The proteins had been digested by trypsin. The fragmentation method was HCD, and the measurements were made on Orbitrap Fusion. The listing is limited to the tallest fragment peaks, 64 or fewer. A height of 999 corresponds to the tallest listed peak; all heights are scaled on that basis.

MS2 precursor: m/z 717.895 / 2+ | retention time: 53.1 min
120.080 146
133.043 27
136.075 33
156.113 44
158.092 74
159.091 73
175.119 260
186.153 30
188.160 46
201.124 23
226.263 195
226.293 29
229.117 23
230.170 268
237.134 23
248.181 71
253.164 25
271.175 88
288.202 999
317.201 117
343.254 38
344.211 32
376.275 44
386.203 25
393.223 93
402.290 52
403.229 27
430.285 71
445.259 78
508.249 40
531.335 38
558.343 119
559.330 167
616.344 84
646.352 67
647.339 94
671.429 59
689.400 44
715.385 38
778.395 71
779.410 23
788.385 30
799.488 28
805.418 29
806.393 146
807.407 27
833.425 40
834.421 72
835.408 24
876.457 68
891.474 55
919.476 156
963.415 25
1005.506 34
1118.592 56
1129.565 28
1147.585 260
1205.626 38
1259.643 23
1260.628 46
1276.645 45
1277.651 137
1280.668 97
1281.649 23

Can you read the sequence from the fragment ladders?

The 2+ precursor ion, m/z 717.895, has neutral mass 1433.775 Da.

The y-ion series, read from the C-terminus, with a start of 19.018 (water plus a proton):
y1 175.119: +156.101 = R
y2 288.202: +113.083 = L/I
y3 403.229: +115.027 = D
y ion 876.457: +473.228 = an unassigned stretch
y ion 1005.506: +129.049 = E
y ion 1118.592: +113.086 = L/I
Last y -> MH+ (whole peptide): 316.19 = S with the terminal +229.16

In the b series, reading runs from the N-terminus and begins at a proton (1.007):
b1 317.201: +316.194 = S with the terminal +229.16
b2 430.285: +113.084 = L/I
b3 559.330: +129.045 = E
b4 646.352: +87.022 = S
b5 806.393: +160.041 = C(+57.02)
b6 919.476: +113.083 = L/I
b8 1147.585: +228.109 = possibly D + L/I, or E + V, or M + P (order not shown)
Going from the last b ion to the whole peptide (MH+ minus water): 269.19 = possibly L/I + R (order not shown)

From b 919.476, y 403.229 and the neutral mass: 113.08 = L/I

It matches [+229.1629]-SLESC[+57.0215]LLDLR, which is 1433.775 Da by calculation. Telling L from I takes more than these masses.

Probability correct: 0.99
Assigned peaks: 175.119: y1 +R | 288.202: y2 +L | 403.229: y3 +D | 876.457: y7 | 1005.506: y8 +E | 1118.592: y9 +L | 317.201: b1 +[+229.1629]-S | 430.285: b2 +L | 559.330: b3 +E | 646.352: b4 +S | 806.393: b5 +C[+57.0215] | 919.476: b6 +L | 1147.585: b8 +LD | 158.092: y1-NH3 | 271.175: y2-NH3 | 386.203: y3-NH3 | 788.385: b5-H2O | 1129.565: b8-H2O | 402.290: a2 | 531.335: a3 | 778.395: a5 | 891.474: a6 | 201.124: int LD-CO | 229.117: int LD | 133.043: imm C(cam) | 230.170: cleaved tag